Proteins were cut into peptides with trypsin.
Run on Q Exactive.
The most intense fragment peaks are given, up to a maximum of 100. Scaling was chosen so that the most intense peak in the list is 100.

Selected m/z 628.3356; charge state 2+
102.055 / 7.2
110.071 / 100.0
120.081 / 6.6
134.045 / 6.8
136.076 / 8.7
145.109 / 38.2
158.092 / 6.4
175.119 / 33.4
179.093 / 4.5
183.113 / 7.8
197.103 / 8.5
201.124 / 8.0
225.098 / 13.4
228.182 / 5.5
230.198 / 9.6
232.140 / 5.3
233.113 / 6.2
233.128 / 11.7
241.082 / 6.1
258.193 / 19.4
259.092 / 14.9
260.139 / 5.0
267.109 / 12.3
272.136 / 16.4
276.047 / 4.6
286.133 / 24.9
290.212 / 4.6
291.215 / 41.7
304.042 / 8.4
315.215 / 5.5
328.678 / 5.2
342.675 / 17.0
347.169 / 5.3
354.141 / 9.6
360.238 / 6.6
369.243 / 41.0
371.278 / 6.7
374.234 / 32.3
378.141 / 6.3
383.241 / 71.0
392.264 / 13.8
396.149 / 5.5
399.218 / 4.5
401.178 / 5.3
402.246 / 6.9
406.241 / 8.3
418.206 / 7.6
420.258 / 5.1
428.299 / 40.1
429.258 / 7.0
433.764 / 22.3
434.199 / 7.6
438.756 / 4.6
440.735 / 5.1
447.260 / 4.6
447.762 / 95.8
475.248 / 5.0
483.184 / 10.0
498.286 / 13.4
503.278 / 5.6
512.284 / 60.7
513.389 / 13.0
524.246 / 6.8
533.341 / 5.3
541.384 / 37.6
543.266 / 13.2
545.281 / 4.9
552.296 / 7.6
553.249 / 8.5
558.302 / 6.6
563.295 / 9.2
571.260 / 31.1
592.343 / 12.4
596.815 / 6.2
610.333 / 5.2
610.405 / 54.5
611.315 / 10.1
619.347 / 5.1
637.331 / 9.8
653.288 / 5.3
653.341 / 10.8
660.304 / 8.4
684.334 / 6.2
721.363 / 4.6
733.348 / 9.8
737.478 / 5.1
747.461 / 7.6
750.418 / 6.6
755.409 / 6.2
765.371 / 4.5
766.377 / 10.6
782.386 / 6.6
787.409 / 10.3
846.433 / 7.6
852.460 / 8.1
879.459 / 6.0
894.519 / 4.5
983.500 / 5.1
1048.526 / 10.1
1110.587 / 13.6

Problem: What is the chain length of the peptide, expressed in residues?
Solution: Peptide length = 10 residues.

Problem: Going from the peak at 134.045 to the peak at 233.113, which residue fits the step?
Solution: The distance between the peaks is 99.068, which fits the residue mass of valine (V), 99.068.

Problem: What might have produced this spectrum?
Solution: {"(itraq4)-ILGISHEEVD": "very high, 98%"}

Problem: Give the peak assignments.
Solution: y1 = 134.045, y2 = 233.113, b1 = 258.193, b2 = 371.278, b3 = 428.299, b4 = 541.384, b6++ = 383.241, b7 = 894.519, b7++ = 447.762, b8++ = 512.284, y8-H2O++ = 434.199, b5-H2O = 610.405, b6-H2O = 747.461, b6-H2O++ = 374.234, b7-H2O++ = 438.756, b8-H2O++ = 503.278, a1 = 230.198, a4 = 513.389, internal IS-H2O = 183.113, internal SH-CO = 197.103, internal IS = 201.124, internal SH = 225.098, internal EE-H2O = 241.082, internal EE = 259.092, internal HE = 267.109, internal SHE = 354.141, internal HEE-H2O = 378.141, internal HEE = 396.149, internal SHEE = 483.184, immonium E = 102.055, immonium H = 110.071, intact tag = 145.109

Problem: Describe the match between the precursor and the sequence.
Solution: Compared with the calculated m/z (628.3362), the error amounts to -0.9 ppm.